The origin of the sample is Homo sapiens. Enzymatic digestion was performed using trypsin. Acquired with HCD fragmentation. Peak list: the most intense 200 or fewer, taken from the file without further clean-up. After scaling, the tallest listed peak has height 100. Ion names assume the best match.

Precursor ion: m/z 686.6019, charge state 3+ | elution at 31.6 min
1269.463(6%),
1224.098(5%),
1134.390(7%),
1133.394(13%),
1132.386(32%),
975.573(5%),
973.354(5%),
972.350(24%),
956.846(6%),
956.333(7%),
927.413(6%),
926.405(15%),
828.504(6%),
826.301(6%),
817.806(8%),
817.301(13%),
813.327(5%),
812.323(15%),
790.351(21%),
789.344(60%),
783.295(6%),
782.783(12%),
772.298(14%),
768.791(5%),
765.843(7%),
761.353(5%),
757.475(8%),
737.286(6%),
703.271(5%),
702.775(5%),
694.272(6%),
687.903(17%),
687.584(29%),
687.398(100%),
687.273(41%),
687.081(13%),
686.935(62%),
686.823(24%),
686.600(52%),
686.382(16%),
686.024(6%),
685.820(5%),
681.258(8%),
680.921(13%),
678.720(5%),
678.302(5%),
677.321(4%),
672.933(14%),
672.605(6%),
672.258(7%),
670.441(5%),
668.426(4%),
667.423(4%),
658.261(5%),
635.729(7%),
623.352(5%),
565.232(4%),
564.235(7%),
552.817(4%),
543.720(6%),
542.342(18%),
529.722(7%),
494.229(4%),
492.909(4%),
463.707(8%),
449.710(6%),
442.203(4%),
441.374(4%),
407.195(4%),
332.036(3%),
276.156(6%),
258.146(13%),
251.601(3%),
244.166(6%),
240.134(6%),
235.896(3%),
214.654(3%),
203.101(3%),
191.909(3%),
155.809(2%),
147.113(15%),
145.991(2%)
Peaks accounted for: 147.113 -> y1 +K | 276.156 -> y2 +E | 407.195 -> y3 +M | 494.229 -> y4 +S | 812.323 -> y7 +SAC(+57.02) | 972.350 -> y8 +C(+57.02) | 1132.386 -> y9 +C(+57.02) | 1269.463 -> y10 +H | 564.235 -> b4 | 789.344 -> b6 +PQ | 926.405 -> b7 +H | 463.707 -> b7++ | 543.720 -> b8++ +C(+57.02) | 702.775 -> b11++ +C(+57.02)SA | 782.783 -> b12++ +C(+57.02) | 826.301 -> b13++ +S | 956.333 -> b15++ +ME | 258.146 -> y2-H2O | 817.301 -> b13-H2O++ | 761.353 -> a6 | 680.921 -> p-NH3+++ | 686.600 -> p+++ | 681.258 -> p-NH3+++ iso1 | 686.935 -> p+++ iso1 | 687.273 -> p+++ iso2 | 703.271 -> b11++ iso1 | 790.351 -> b6 iso1 | 813.327 -> y7 iso1 | 817.806 -> b13-H2O++ iso1 | 927.413 -> b7 iso1 | 973.354 -> y8 iso1 | 1133.394 -> y9 iso1 | 1134.390 -> y9 iso2
Proposed peptide: (+43.01)-GFRC(+57.02)PQHC(+57.02)C(+57.02)SAC(+57.02)SMEK [99%]
Theoretical neutral mass: 2056.7794 Da
Mass error: +2.2 ppm
Bond coverage: 10 of 15